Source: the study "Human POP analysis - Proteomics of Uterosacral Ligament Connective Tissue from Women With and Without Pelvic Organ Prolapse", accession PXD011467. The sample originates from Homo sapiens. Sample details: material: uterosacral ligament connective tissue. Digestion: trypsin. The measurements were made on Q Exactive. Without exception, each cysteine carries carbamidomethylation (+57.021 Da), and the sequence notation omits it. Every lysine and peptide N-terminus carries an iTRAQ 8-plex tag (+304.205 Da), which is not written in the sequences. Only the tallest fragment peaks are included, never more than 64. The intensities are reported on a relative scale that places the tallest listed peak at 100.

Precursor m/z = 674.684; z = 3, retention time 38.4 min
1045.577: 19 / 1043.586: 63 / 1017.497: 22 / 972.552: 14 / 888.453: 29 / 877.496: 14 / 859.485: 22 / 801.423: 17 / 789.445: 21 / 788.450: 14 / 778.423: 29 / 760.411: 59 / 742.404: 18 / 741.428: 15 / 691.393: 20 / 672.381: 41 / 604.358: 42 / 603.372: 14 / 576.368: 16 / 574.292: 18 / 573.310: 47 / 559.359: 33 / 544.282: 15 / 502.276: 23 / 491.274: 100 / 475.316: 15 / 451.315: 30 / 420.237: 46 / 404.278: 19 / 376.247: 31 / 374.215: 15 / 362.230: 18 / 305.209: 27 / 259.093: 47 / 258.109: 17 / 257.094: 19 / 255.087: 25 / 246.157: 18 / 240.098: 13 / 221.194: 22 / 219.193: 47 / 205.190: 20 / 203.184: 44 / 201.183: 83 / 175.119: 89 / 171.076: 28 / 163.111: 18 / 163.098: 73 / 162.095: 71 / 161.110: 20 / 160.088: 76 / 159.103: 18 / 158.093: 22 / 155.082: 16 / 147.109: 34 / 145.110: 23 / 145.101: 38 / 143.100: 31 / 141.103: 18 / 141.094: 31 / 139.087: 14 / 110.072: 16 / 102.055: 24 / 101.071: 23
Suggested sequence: DALSSVQESQ(+0.98)VAQQAR, probability 99%
Chemical formula: C76[13C]7H140N25[15N]O32; Explained intensity: 37%; Cleavages seen: 15 of 15; Protein: Apolipoprotein C-III (APOC3, P02656); Residues: 45-60
Peak assignments: imm(Q) at 101.071, imm(E) at 102.055, y1-NH3 at 158.093, y1 at 175.119, y2 at 246.157, y3 at 374.215, b1 at 420.237, b2 at 491.274, y4 at 502.276, y5 at 573.310, a3 at 576.368, b3 at 604.358, y6 at 672.381, b4 at 691.393, b5-H2O at 760.411, b5 at 778.423, y7 at 801.423, b6-H2O at 859.485, b6 at 877.496, y8 at 888.453, y9 at 1017.497